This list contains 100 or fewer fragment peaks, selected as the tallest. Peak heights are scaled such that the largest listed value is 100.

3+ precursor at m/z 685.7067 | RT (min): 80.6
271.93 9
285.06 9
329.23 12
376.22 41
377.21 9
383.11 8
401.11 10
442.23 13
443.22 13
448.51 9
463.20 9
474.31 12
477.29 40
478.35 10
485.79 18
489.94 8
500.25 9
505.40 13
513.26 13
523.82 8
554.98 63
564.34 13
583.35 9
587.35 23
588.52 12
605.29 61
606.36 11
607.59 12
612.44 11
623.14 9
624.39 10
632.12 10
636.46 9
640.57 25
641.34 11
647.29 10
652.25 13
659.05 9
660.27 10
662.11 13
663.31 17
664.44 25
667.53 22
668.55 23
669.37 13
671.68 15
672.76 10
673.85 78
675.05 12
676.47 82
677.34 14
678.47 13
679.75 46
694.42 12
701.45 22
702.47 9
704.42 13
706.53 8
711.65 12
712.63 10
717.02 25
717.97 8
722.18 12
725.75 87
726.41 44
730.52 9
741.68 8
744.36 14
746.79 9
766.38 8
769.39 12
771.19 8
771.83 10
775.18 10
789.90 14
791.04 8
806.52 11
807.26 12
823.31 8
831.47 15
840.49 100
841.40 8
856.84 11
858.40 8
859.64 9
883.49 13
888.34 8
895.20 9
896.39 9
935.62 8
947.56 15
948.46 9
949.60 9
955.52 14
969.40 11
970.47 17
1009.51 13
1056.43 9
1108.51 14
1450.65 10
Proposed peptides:
* (tmt)-VPEPNENVGDAVQTK(tmt)	0.99
Mods: a TMT 6/10/11-plex tag on the N-terminus and a TMT 6/10/11-plex tag on K15
Formula: C83[13C]8H149N21[15N]2O30
Precursor error: -3.3 ppm
Explained intensity: 44%
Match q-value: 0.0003
Taxon: Homo sapiens
Order taken from the database: P2-P4, E6-N7, D10-A11
Annotation:
mz,ion
376.22,y1
477.29,y2
605.29,y3
704.42,y4
947.56,y7
474.31,y7(2+)
523.82,y8(2+)
329.23,b1
652.25,b4
766.38,b5
1009.51,b7
505.40,b7(2+)
1108.51,b8
554.98,b8(2+)
583.35,b9(2+)
676.47,b11(2+)
1450.65,b12
725.75,b12(2+)
789.90,b13(2+)
840.49,b14(2+)
587.35,y3-H2O
679.75,parent-H2O(3+)
377.21,y1 iso1
478.35,y2 iso1
588.52,y3-H2O iso1
606.36,y3 iso1
948.46,y7 iso1

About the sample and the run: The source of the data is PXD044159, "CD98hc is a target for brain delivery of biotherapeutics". The sample under study is from Homo sapiens. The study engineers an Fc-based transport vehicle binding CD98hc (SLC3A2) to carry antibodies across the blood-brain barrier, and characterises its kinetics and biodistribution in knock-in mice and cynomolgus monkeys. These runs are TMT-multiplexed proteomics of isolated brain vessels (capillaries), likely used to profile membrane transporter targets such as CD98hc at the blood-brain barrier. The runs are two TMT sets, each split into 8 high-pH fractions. Proteolytic enzyme: trypsin. Setup: Orbitrap Fusion, CID. Fragments were measured at unit resolution, so match them within 0.5 m/z.